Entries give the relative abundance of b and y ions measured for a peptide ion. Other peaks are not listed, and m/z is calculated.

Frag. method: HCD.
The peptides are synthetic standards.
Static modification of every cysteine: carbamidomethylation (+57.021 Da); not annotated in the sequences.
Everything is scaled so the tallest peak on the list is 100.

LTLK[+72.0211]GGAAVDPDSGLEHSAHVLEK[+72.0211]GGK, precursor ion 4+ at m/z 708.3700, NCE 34
147.113/17 = y1
204.134/6 = y2
215.139/18 = b2
261.156/18 = y3
357.213/3 = b7^2
442.266/4 = b9^2
461.272/20 = y4
470.267/4 = y8^2
528.339/5 = b4
549.301/7 = y10^2
590.314/12 = y5
611.643/38 = y17^3
617.831/20 = y11^2
649.335/3 = b13^2
682.352/7 = y12^2
703.398/29 = y6
713.419/14 = b7
738.894/4 = y13^2
767.405/17 = y14^2
784.456/22 = b8
802.467/11 = y7
810.921/48 = y15^2
868.434/31 = y16^2
906.463/6 = y26^3
916.961/100 = y17^2
939.526/12 = y8
974.474/29 = y18^2
998.552/4 = b10
1010.563/9 = y9
1024.008/5 = y19^2
1097.595/21 = y10
1234.654/13 = y11

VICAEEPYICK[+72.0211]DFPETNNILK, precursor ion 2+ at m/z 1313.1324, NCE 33
147.113/16 = y1
702.414/21 = y6
928.510/100 = y8
1075.578/44 = y9
1190.605/32 = y10

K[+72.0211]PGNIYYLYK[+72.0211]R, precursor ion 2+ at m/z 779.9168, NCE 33
175.119/100 = y1
298.176/27 = b2
355.198/19 = b3
469.241/21 = b4
538.298/27 = y3
582.325/15 = b5
651.382/25 = y4
679.859/14 = y10^2
814.446/38 = y5
977.509/85 = y6
1090.593/22 = y7
1204.636/22 = y8
1261.658/66 = y9
1358.710/70 = y10

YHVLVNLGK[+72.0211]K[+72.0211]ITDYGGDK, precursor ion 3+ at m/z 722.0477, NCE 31
147.113/46 = y1
262.140/5 = y2
301.130/54 = b2
319.161/22 = y3
363.700/11 = b6^2
376.183/33 = y4
400.198/34 = b3
448.753/3 = b8^2
513.282/15 = b4
534.764/9 = y9^2
539.246/55 = y5
548.811/3 = b9^2
612.350/27 = b5
634.822/9 = y10^2
654.273/41 = y6
726.393/34 = b6
755.321/100 = y7
755.935/1 = b12^2
813.448/5 = b13^2
839.477/18 = b7
868.405/93 = y8
896.499/22 = b8
923.491/3 = b15^2
932.507/1 = y16^2
1009.515/1 = b17^2
1068.521/51 = y9
1096.615/29 = b9
1296.731/7 = b10
1325.658/6 = y11

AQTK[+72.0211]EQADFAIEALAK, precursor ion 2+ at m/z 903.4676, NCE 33
147.113/27 = y1
200.103/100 = b2
218.150/46 = y2
301.151/30 = b3
331.234/29 = y3
402.271/60 = y4
501.267/11 = b4
531.314/68 = y5
581.772/3 = b10^2
630.309/21 = b5
644.398/39 = y6
715.435/33 = y7
753.396/3 = y13^2
794.896/3 = b14^2
862.503/45 = y8
944.432/6 = b8
977.530/60 = y9
1048.567/78 = y10
1091.500/3 = b9
1162.537/8 = b10
1176.626/74 = y11
1275.622/2 = b11
1305.668/100 = y12
1505.785/24 = y13
1606.832/27 = y14